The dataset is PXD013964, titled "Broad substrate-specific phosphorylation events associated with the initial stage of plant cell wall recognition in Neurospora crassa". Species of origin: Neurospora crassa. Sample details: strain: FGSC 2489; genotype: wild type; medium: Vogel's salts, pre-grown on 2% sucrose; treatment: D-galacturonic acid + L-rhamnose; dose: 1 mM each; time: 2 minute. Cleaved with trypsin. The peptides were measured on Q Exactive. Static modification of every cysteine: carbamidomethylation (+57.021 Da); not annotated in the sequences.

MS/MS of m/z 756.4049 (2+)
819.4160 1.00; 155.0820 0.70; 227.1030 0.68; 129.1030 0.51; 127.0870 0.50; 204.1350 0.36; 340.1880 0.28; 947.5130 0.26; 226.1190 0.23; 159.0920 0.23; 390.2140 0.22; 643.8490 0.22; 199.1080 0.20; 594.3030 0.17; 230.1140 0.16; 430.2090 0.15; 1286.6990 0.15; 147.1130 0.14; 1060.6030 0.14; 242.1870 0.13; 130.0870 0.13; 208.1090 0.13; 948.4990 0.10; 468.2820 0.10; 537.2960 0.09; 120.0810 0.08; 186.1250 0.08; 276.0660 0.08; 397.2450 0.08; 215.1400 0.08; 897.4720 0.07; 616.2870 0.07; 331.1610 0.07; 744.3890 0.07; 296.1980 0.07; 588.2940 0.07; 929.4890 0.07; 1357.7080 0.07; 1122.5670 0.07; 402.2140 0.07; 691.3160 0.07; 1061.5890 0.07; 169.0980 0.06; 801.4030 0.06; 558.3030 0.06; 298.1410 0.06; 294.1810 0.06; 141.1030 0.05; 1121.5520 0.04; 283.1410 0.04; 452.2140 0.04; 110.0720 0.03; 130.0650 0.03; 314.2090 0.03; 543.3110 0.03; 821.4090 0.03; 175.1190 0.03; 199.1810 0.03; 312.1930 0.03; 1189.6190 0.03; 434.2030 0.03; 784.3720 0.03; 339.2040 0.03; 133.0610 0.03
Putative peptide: GPAPEIKPQGFWGK (confident, 99%)
Theoretical neutral mass: 1510.7932 Da | Precursor mass error: +1.3 ppm | Intensity explained: 79% | Backbone bonds with an ion: 9 of 13 | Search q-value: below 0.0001 | From protein: ATP synthase subunit F (NCU05220, Q7S8I6) | Species: Neurospora crassa | Measured neutral mass: 1510.795 Da | Residues whose order the peaks leave open: G1-P2, P4-E5, P8-Q9, G10-F11
Fragment ions:
120.0810  imm F
127.0870  a2
129.1030  y1-H2O
130.0870  y1-NH3
141.1030  int(PA-CO)
147.1130  y1
155.0820  b2
159.0920  imm W
169.0980  int(PA)
186.1250  y2-H2O
199.1080  int(PE-CO)
204.1350  y2
208.1090  b3-H2O
226.1190  b3
227.1030  int(PE)
242.1870  int(IK)
283.1410  int(PQG)
298.1410  int(APE)
340.1880  int(PEI)
390.2140  y3
430.2090  int(PQGF)
434.2030  b5-H2O
452.2140  b5
468.2820  int(PEIK)
594.3030  y5
616.2870  int(PQGFW)
643.8490  y11 2+
819.4160  y7
947.5130  y8
1060.6030  y9
1286.6990  y11